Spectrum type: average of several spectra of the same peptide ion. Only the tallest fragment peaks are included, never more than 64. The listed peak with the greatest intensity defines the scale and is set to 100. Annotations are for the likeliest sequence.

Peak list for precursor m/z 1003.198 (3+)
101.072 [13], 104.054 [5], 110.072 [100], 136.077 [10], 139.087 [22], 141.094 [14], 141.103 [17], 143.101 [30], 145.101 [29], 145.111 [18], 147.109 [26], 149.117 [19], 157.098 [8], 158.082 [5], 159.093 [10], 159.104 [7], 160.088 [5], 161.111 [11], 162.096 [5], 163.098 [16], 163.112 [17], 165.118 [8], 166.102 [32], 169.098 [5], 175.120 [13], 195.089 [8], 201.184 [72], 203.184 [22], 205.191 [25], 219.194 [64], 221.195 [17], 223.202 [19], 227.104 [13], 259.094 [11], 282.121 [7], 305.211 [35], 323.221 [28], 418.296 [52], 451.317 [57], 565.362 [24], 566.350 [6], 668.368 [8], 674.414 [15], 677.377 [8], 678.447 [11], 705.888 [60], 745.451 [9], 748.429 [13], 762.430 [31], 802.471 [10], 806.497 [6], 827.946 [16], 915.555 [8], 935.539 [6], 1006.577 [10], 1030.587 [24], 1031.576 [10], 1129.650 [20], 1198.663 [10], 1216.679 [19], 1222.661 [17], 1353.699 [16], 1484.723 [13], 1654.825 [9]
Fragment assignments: 101.07 (imm Q), 104.05 (imm M), 110.07 (imm H), 195.09 (internal-HG), 282.12 (internal-SHG), 305.21 (tag ion), 418.30 (b1), 451.32 (y1), 565.36 (y2), 668.37 (b10-H2O^2), 674.41 (b3), 677.38 (b10^2), 678.45 (y3), 705.89 (b11^2), 745.45 (b4), 762.43 (b12^2), 802.47 (b5), 806.50 (y4), 827.95 (b13^2), 915.56 (b6), 935.54 (y5), 1006.58 (y6), 1030.59 (b7), 1031.58 (b7 13C), 1129.65 (b8), 1198.66 (b9-H2O), 1216.68 (b9), 1222.66 (y8), 1484.72 (y10)
Peptide call: [+304.2054]-LQQAGIDVSHGLMMSEAEQLNK[+304.2054] - confident, 99%
Modified residues: an iTRAQ 8-plex tag on the N-terminus and an iTRAQ 8-plex tag on K22 | Formula: C114[13C]14H215N35[15N]2O41S2 | Calculated monoisotopic mass: 3006.5728 Da | Share of listed intensity explained: 49% | Cleavages seen: 19 of 21 | From protein: Riboflavin biosynthesis protein RibD (ribD, P25539) | Position in protein: 115-136 | Residues whose order the peaks leave open: S15-E16

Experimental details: The biological material was derived from Escherichia coli. Fragmentation = HCD.